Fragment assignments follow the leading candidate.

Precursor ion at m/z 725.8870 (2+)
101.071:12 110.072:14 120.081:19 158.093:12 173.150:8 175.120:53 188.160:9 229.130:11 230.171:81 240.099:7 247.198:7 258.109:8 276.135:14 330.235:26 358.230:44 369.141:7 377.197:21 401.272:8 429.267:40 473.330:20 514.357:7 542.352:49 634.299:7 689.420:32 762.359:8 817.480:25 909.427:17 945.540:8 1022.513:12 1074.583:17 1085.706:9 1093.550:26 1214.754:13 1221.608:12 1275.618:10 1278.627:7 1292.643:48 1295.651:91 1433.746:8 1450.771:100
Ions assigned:
y1 +R: 175.120
y3 +MA: 377.197
y5 +QE: 634.299
y6 +Q: 762.359
y7 +F: 909.427
y8 +L: 1022.513
y9 +A: 1093.550
b1 +(+229.16)-Q: 358.230
b2 +A: 429.267
b3 +L: 542.352
b4 +F: 689.420
b5 +Q: 817.480
b6 +Q: 945.540
b7 +E: 1074.583
y1-NH3: 158.093
y2-NH3: 229.130
a1: 330.235
a2: 401.272
a3: 514.357
p: 1450.771
internal-QE-H2O: 240.099
internal-QE: 258.109
internal-FQ: 276.135
imm(Q): 101.071
imm(F): 120.081
intact tag: 230.171
Match: (+229.16)-QALFQQEMAR [99%]
Modifications: a TMT 6/10/11-plex tag on the N-terminus | Source protein: Transmembrane prolyl 4-hydroxylase (P4HTM, Q9NXG6) | Residues: 467-476 | Residues the ladder does not order: M8-A9

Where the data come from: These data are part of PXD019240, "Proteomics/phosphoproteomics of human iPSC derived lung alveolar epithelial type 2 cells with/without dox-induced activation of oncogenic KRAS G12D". In terms of species, the sample is from Homo sapiens. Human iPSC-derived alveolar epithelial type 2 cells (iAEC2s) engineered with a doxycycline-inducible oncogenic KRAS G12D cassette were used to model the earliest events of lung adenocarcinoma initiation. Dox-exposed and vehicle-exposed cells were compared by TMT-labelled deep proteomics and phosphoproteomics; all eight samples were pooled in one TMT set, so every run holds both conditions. Sample conditions: strain: iPSC line with NKX2-1 GFP and SFTPC tdTomato reporters; material: iPSC-derived alveolar epithelial type 2 cells; genotype: doxycycline-inducible KRAS G12D in AAVS1; extract: whole proteome; tmt mix: doxycycline vs vehicle. The digestion used trypsin. Spectrometer: Q Exactive HF-X. Processing: isotope clusters collapsed and converted to charge 1; other peaks left as measured.